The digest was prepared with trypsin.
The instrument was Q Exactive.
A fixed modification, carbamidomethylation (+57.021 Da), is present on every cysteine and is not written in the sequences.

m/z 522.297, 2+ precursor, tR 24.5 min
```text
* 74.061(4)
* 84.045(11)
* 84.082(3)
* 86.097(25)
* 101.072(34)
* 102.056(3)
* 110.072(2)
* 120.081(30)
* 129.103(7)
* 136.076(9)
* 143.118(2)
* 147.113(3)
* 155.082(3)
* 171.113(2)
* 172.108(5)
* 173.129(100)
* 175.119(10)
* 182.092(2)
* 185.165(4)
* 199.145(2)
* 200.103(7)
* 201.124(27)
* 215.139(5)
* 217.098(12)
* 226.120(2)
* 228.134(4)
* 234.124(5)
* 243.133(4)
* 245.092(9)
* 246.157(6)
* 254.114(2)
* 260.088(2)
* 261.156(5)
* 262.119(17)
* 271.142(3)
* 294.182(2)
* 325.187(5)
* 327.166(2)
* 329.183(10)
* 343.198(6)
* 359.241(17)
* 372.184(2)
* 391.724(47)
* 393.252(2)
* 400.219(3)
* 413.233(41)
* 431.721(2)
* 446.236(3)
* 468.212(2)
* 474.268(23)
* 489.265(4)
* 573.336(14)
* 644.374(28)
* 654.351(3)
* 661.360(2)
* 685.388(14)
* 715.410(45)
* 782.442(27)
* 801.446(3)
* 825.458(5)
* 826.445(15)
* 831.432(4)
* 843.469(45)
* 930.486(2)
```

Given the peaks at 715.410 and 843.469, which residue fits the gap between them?
For a gap of 128.059, the match is glutamine (Q), with residue mass 128.059.

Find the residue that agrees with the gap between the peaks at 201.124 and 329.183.
The difference is 128.059, which corresponds to glutamine (Q), residue mass 128.059.

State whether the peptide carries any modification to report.
None.

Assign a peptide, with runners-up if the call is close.
#1 TVQAAVDIAR, 99%

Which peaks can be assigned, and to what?
74.061 a1 | 84.045 imm. Q-NH3 | 86.097 imm. L/I | 101.072 imm. Q | 143.118 internal AV-CO | 171.113 internal AV | 172.108 internal QA-CO | 173.129 a2 | 175.119 y1 | 200.103 internal QA | 201.124 b2 | 228.134 internal VQ | 246.157 y2 | 271.142 internal QAA | 329.183 b3 | 359.241 y3 | 400.219 b4 | 413.233 y8-H2O 2+ | 474.268 y4 | 573.336 y5 | 644.374 y6 | 715.410 y7 | 825.458 y8-H2O | 826.445 y8-NH3 | 843.469 y8

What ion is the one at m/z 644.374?
m/z 644.374 corresponds to y6, i.e. the last 6 residues (AVDIAR), charge 1+.